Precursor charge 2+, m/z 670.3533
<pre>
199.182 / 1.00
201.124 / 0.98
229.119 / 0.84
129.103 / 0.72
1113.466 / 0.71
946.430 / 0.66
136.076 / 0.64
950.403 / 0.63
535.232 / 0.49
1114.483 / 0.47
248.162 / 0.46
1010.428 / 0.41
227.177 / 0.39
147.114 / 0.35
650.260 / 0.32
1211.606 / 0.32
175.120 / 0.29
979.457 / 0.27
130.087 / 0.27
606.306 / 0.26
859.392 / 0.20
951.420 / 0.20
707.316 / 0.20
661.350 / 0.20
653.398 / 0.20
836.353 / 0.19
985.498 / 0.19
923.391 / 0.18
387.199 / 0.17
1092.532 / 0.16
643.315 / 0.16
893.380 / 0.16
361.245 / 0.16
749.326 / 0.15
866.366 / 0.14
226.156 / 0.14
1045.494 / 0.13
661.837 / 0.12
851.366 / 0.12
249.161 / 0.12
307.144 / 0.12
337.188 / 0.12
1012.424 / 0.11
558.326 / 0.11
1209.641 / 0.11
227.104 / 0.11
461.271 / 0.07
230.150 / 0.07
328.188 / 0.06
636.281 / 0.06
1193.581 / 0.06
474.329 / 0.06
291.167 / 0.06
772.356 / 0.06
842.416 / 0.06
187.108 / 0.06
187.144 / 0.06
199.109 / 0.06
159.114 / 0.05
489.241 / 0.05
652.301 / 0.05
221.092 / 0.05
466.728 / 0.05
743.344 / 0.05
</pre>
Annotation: 147.114 = y1 +K | 248.162 = y2 +T | 361.245 = y3 +L | 474.329 = y4 +L | 985.498 = y8 | 1211.606 = y10 +PE | 606.306 = y10^2 | 226.156 = b2 +KP | 866.366 = b7 | 979.457 = b8 +L | 1092.532 = b9 +L | 1193.581 = b10 +T | 129.103 = y1-18 | 130.087 = y1-17 | 230.150 = y2-18 | 337.188 = b3-18 | 661.350 = prec-18^2 | 661.837 = prec-17^2 | 136.076 = immonium Y
Candidates, best first:
  KPESC[Carbamidomethyl]TYLLTK - 99%
Monoisotopic mass: 1338.6853 Da
Precursor error: +5.0 ppm
Intensity explained: 30%
Measured neutral mass: 1338.692 Da

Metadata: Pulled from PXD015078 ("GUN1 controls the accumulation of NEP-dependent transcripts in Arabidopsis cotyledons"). Sample: Arabidopsis thaliana. The sample: strain: Col-0; genotype: wild type; material: seedlings (cotyledons); treatment: lincomycin; time: 6 days after sowing; extract: soluble protein fraction. The sample was digested using trypsin. Analysis was carried out on Q Exactive.